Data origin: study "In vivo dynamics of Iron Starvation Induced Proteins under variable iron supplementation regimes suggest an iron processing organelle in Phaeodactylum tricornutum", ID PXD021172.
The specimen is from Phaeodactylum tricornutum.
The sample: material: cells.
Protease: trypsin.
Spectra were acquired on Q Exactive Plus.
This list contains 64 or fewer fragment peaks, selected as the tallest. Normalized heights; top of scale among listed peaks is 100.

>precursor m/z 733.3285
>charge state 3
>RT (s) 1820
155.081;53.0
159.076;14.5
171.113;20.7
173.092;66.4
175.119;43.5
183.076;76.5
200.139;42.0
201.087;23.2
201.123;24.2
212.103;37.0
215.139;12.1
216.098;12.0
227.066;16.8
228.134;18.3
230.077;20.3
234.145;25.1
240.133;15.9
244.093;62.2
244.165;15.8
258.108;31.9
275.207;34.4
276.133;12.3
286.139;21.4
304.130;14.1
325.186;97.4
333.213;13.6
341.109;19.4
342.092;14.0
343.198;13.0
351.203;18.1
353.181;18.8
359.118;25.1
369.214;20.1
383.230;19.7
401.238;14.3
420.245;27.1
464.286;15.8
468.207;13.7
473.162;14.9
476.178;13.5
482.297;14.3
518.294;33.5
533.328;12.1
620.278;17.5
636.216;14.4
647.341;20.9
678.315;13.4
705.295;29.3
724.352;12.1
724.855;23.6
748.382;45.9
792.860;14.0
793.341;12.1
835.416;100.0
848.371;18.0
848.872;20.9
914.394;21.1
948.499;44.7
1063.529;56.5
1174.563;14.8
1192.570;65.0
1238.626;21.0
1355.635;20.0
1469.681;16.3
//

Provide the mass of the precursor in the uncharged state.
2196.964 Da, i.e. (m/z − 1.00728) × 3.

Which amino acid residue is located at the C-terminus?
Lysine, written K.

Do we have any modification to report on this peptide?
Modifications to report: none.

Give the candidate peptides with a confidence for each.
EAGIDQDNYEDLSTENEKK (prob. 0.99)

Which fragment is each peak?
{"171.113": "int GI", "173.092": "a2", "183.076": "b2-H2O", "201.087": "b2", "201.123": "int LS", "216.098": "int DQ-CO", "230.077": "int DN", "244.093": "int DQ", "258.108": "b3", "275.207": "y2", "286.139": "int GID", "353.181": "b4-H2O", "359.118": "int DQD", "468.207": "b5-H2O", "473.162": "int DQDN", "518.294": "y4", "647.341": "y5", "678.315": "y11 2+", "748.382": "y6", "792.860": "y13 2+", "835.416": "y7", "848.371": "y14-NH3 2+", "848.872": "y14-NH3 2+ M+1", "914.394": "y15 2+", "948.499": "y8", "1063.529": "y9", "1174.563": "y10-H2O", "1192.570": "y10", "1355.635": "y11", "1469.681": "y12"}